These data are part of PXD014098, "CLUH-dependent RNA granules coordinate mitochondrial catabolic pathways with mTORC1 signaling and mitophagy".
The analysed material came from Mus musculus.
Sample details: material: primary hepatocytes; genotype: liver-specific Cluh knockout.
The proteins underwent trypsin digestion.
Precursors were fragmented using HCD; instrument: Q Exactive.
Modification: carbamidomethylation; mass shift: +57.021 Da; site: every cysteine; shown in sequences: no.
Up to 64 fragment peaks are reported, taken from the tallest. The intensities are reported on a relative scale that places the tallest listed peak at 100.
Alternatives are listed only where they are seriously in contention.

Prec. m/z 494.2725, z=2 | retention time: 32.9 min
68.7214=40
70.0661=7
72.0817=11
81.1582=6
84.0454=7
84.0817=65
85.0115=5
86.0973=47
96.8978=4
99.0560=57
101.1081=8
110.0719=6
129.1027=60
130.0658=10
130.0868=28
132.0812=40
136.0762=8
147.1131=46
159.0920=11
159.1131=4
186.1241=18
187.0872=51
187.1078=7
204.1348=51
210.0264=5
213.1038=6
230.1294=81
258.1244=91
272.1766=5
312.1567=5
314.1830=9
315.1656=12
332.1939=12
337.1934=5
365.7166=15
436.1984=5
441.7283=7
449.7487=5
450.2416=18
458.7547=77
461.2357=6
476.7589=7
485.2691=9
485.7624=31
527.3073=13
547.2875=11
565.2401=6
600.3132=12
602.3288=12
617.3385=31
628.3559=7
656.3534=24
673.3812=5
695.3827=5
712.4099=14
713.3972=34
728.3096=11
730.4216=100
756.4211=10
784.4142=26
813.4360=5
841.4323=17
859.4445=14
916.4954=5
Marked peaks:
147.1131  y1 +K
204.1348  y2 +G
332.1939  y3 +Q
461.2357  y4 +E
617.3385  y5 +R
730.4216  y6 +L
365.7166  y6 2+
916.4954  y7 +W
458.7547  y7 2+
258.1244  b2 +AW
527.3073  b4 +LR
656.3534  b5 +E
784.4142  b6 +Q
841.4323  b7 +G
129.1027  y1-H2O
130.0868  y1-NH3
186.1241  y2-H2O
187.1078  y2-NH3
314.1830  y3-H2O
315.1656  y3-NH3
600.3132  y5-NH3
712.4099  y6-H2O
713.3972  y6-NH3
449.7487  y7-H2O 2+
450.2416  y7-NH3 2+
230.1294  a2
628.3559  a5
756.4211  a6
813.4360  a7
485.2691  precursor-H2O 2+
485.7624  precursor-NH3 2+
84.0454  E-H2O immonium
84.0817  K-NH3 immonium
86.0973  L/I immonium
101.1081  K immonium
159.0920  W immonium
Proposed sequence: AWLREQGK
How sure: confident
Not ruled out: none
Backbone bonds with an ion: 7 of 7
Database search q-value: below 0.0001
Protein: NADPH--cytochrome P450 reductase (Por, P37040)
Neutral mass: 986.530 Da
Residues the ladder does not order: none